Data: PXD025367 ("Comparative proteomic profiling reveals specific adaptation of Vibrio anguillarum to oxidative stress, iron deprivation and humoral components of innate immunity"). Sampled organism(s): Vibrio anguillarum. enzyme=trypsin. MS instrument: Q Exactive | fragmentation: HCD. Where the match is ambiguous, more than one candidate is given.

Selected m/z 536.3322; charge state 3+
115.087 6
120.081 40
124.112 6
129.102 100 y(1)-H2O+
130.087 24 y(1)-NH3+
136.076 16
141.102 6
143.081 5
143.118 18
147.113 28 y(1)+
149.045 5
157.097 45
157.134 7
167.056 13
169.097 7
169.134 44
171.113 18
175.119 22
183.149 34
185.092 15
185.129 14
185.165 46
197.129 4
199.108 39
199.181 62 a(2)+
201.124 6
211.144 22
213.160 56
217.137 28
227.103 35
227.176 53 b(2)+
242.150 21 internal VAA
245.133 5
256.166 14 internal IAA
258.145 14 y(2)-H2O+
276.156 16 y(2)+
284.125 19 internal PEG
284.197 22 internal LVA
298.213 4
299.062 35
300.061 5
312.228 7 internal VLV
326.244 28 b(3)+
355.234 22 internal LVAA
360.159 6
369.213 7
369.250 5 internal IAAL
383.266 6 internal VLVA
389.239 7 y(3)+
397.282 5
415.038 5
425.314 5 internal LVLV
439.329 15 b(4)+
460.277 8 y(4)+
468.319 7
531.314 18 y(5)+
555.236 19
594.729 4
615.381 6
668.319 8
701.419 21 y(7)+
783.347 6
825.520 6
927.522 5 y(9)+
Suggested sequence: ILVLVAAPEGIAALEK
Match probability: 0.99
PTMs: none
Chemical formula: C75H131N17O21
Calculated mass: 1605.9705 Da
Bonds covered: 10 of 15
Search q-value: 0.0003
Source protein: Uracil phosphoribosyltransferase (upp, A0A241PSB1)
Protein's organism: Vibrio anguillarum
Neutral mass: 1605.975 Da
Residues the ladder does not order: V5-A7, P8-E9, G10-I11